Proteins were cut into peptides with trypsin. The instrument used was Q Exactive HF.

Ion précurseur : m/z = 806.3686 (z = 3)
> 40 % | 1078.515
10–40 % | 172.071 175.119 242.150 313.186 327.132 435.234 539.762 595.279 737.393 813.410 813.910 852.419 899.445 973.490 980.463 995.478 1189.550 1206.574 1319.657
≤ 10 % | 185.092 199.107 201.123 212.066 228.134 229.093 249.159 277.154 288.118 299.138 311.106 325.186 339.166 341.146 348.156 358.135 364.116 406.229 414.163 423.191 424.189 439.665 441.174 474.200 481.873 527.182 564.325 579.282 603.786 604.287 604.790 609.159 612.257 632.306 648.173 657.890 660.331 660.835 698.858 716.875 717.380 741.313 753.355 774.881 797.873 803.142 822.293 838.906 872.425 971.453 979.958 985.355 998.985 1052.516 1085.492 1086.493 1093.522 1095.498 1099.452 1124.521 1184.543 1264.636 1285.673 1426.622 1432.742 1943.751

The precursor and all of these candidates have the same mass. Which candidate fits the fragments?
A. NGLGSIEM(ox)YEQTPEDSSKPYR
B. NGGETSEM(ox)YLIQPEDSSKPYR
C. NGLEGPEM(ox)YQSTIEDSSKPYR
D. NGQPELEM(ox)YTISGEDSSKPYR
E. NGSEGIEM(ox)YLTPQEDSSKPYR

Best fit: B

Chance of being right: 0.99
Fragment ions: b2 at 172.07, y1 at 175.12, b3-NH3 at 212.07, b3 at 229.09, IQ internal at 242.15, YL-CO internal at 249.16, YL internal at 277.15, GET internal at 288.12, M(ox)Y internal at 311.11, b4 at 358.14, SEM(ox) internal at 364.12, M(ox)YL internal at 424.19, y3 at 435.23, b5-H2O at 441.17, SEM(ox)Y internal at 527.18, y9++ at 539.76, y10-NH3++ at 595.28, y10++ at 603.79, y10++ iso1 at 604.29, y10++ iso2 at 604.79, y11++ at 660.33, y11++ iso1 at 660.84, y12++ at 716.88, y12++ iso1 at 717.38, y6 at 737.39, b8 at 822.29, y7 at 852.42, y16-NH3++ at 971.45, y16++ at 979.96, y16++ iso1 at 980.46, b9 at 985.36, y9 at 1078.52, y18-NH3++ at 1086.49, y10-NH3 at 1189.55, y10 at 1206.57, y11 at 1319.66, y12 at 1432.74
Likely co-fragmented peptide: AIQISYNPDQPSKPNNIESATK [z=3] - b3 at 313.19, y4 at 406.23, y9 at 973.49, y12 at 1285.67